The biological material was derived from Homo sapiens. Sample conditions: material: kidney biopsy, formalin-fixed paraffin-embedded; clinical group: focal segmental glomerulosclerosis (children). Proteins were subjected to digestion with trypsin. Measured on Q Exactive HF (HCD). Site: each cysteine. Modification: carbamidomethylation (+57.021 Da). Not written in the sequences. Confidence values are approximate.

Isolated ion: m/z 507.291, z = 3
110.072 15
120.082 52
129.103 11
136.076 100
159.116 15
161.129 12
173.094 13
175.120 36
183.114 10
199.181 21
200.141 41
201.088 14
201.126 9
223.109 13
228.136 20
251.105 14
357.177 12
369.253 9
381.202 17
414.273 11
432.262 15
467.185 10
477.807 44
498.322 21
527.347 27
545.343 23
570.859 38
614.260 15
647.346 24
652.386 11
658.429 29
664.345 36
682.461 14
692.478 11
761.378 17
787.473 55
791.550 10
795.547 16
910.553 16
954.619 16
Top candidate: unidentified
Precursor neutral mass: 1518.851 Da